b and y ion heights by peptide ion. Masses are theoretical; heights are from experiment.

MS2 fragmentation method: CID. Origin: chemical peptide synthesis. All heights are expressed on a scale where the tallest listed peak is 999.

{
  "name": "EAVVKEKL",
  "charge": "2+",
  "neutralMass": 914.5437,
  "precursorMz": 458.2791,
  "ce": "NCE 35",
  "mass_to_charge": [201.0870,260.1969,300.1554,308.7050,328.6843,358.2393,389.2395,392.7318,393.7578,399.2238,517.3344,616.4028,656.3614,715.4713,784.4564],
  "int": [210,105,158,105,53,999,210,999,999,105,473,579,158,263,158],
  "ann": ["b2","y2","b3","y5++","b6++","y6++","y3","b7++","y7++","b4","y4","y5","b6","y6","b7"]
}

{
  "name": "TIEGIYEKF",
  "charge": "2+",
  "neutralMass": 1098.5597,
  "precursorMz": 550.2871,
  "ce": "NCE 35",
  "mass_to_charge": [166.0863,215.1390,294.1812,344.1816,350.1892,378.7000,401.2031,423.2238,443.2213,467.7477,499.7633,514.2871,586.2871,677.3505,699.3712,756.3926,806.3931,885.4352,934.4880],
  "int": [70,260,90,100,10,10,40,70,60,130,20,180,270,50,30,320,110,999,220],
  "ann": ["y1","b2","y2","b3","y5++","y6++","b4","y3","y7++","b8++","y8++","b5","y4","b6","y5","y6","b7","y7","b8"]
}

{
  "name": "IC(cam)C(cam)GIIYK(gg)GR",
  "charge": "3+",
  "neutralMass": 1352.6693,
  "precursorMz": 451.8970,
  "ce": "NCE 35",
  "mass_to_charge": [175.1190,232.1404,237.6428,274.1220,319.1745,375.7165,434.1526,460.7693,474.2783,491.1741,540.7845,561.7754,590.2861,604.2582,620.7999,637.3416,717.3422,750.4257,880.4056],
  "int": [40,380,40,70,649,689,170,20,559,160,240,80,10,969,350,999,410,170,20],
  "ann": ["y1","y2","y3++","b2","y4++","y5++","b3","y7++","y3","b4","y8++","b8++","b9++","b5","y9++","y4","b6","y5","b7"]
}

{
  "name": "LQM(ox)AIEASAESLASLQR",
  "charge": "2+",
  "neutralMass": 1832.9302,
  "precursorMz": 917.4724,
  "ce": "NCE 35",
  "mass_to_charge": [303.1775,389.1853,416.2616,460.2224,503.2936,573.3065,574.3307,687.4148,702.3491,773.3862,774.4468,796.9011,860.4182,903.4894,931.4553,974.5266,1060.4979,1061.5586,1132.5957,1147.5299,1260.6140,1261.6383,1331.6511,1374.7223,1418.6832,1445.7594,1531.7672,1592.7948,1659.8258],
  "int": [90,30,160,100,849,250,629,220,170,270,569,160,180,480,70,460,270,779,599,120,150,999,470,180,100,130,40,90,110],
  "ann": ["y2","b3","y3","b4","y4","b5","y5","y6","b6","b7","y7","y15++","b8","y8","b9","y9","b10","y10","y11","b11","b12","y12","b13","y13","b14","y14","b15","y15","b16"]
}

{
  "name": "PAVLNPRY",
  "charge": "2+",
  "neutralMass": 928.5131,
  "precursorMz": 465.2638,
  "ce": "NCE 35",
  "mass_to_charge": [169.0972,182.0812,268.1656,338.1823,374.7269,381.2496,416.7374,435.2350,495.2926,549.2780,592.3453,662.3621,761.4304,832.4676],
  "int": [559,10,559,30,130,220,20,579,130,799,40,999,909,250],
  "ann": ["b2","y1","b3","y2","b7++","b4","y7++","y3","b5","y4","b6","y5","y6","y7"]
}

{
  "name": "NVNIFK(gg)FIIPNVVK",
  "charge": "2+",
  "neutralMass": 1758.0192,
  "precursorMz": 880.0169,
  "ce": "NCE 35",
  "mass_to_charge": [328.1616,345.2496,441.2456,459.2926,489.2638,556.3453,586.3635,588.3140,602.3478,659.8977,669.4294,707.8957,716.4398,757.4299,773.4612,782.5134,806.9641,822.9954,830.4519,929.5818,977.5203,1090.6044,1171.7197,1203.6885,1300.7412,1318.7882,1431.8722,1513.8525,1545.9152,1612.9210],
  "int": [70,20,90,20,20,999,20,50,10,80,440,20,40,30,280,210,30,300,140,370,60,240,190,529,20,270,50,50,20,30],
  "ann": ["b3","y3","b4","y4","b7++","y5","y9++","b5","b9++","y10++","y6","b11++","y11++","b12++","y12++","y7","b13++","y13++","b6","y8","b7","b8","y9","b9","b10","y10","y11","b12","y12","b13"]
}

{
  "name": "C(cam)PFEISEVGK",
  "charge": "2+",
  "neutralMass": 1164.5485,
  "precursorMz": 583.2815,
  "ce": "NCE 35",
  "mass_to_charge": [204.1343,258.0907,260.1423,303.2027,381.2056,405.1591,432.2453,454.7398,503.2662,519.2773,534.2017,632.3614,647.2858,734.3178,761.4039,863.3604,908.4724,962.4288,1005.5251,1019.4503],
  "int": [200,150,30,270,70,350,100,250,629,969,340,999,170,50,559,170,939,180,100,100],
  "ann": ["y2","b2","y5++","y3","y7++","b3","y4","y8++","y9++","y5","b4","y6","b5","b6","y7","b7","y8","b8","y9","b9"]
}

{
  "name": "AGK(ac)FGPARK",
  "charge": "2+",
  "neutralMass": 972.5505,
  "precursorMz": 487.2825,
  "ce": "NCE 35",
  "mass_to_charge": [147.1128,299.1714,303.2139,338.2005,374.2510,414.2298,423.2532,446.2398,451.7640,471.3038,503.2613,528.3253,600.3140,671.3511,675.3937,827.4523,845.4992],
  "int": [30,999,60,10,20,110,500,110,300,310,70,949,20,20,939,140,140],
  "ann": ["y1","b3","y2","y6++","y3","b8++","y7++","b4","y8++","y4","b5","y5","b6","b7","y6","b8","y7"]
}

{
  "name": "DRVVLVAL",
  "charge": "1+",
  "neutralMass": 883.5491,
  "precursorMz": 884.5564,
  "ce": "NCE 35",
  "mass_to_charge": [272.1353,470.2722,583.3562,682.4246,753.4617,769.5294],
  "int": [10,20,50,110,160,999],
  "ann": ["b2","b4","b5","b6","b7","y7"]
}

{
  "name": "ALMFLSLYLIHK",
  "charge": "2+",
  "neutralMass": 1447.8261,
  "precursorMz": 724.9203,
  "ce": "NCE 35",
  "mass_to_charge": [284.1717,316.1689,397.2558,437.2633,463.2374,493.8053,510.3398,567.3395,576.3214,632.8597,651.8676,663.3535,673.4032,689.4018,776.4375,786.4872,873.5193,939.5009,986.6033,1052.5850,1133.6718,1165.6689,1264.7123,1302.7279],
  "int": [80,130,100,50,150,20,220,220,210,649,90,110,410,110,50,240,999,120,470,140,360,110,150,200],
  "ann": ["y2","b3","y3","y7++","b4","y8++","y4","y9++","b5","y10++","b11++","b6","y5","y11++","b7","y6","y7","b8","y8","b9","y9","b10","y10","b11"]
}

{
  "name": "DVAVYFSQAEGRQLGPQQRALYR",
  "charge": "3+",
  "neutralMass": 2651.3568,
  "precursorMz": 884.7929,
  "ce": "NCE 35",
  "mass_to_charge": [286.1397,385.2082,451.2664,522.3035,544.8016,548.2715,601.3436,665.3729,695.3399,743.4235,771.9342,806.4631,836.4555,871.9741,979.5194,1031.5745,1053.0536,1066.0376,1101.5562,1110.5103,1134.5852,1158.0981,1167.5317,1184.1195,1219.6381,1239.6299],
  "int": [318,136,45,91,136,45,91,136,91,91,999,91,91,91,318,91,500,182,91,91,954,136,91,272,227,818],
  "ann": ["b3","b4","y3","y4","y9++","b5","y10++","y11++","b6","y12++","y13++","y6","y14++","y15++","y17++","y8","y18++","b19++","b20++","b10","y19++","b21++","b11","y20++","y21++","b22++"]
}

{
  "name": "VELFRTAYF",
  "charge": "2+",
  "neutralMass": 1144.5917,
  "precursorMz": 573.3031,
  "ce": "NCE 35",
  "mass_to_charge": [166.0863,229.1183,329.1496,342.2024,400.1867,409.2320,459.2476,489.2708,490.7636,501.2344,523.7689,645.3719,657.3355,746.4196,804.4039,817.4567,917.4880,980.5200,1046.5305],
  "int": [110,460,629,150,30,40,210,70,849,100,30,200,190,80,410,879,999,779,30],
  "ann": ["y1","b2","y2","b3","y3","b7++","y7++","b4","b8++","y4","y8++","b5","y5","b6","y6","b7","y7","b8","y8"]
}

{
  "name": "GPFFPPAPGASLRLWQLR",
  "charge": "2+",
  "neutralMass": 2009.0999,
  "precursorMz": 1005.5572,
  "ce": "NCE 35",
  "mass_to_charge": [302.1499,416.2616,449.2183,546.2711,600.3540,602.3409,643.3239,648.3484,684.3989,714.3610,715.4250,732.9254,781.4517,811.4138,854.9859,861.9594,868.4352,871.5261,918.5014,928.5201,939.4723,977.0465,984.6102,1071.6422,1139.5884,1142.6793,1199.7008,1295.6896,1296.7535,1367.7906,1408.7736,1464.8434,1561.8961,1594.8529,1722.9115,1835.9955,1856.0330],
  "int": [30,20,30,30,10,60,20,70,30,80,100,60,999,30,450,40,20,40,40,230,40,80,250,20,30,20,10,60,110,10,30,60,150,20,20,160,10],
  "ann": ["b3","y3","b4","b5","y10++","y4","b6","b13++","y12++","b7","y5","y13++","y14++","b8","y15++","b16++","b9","y6","b17++","y16++","b10","y17++","y7","y8","b12","y9","y10","b13","y11","y12","b14","y13","y14","b15","b16","b17","y16"]
}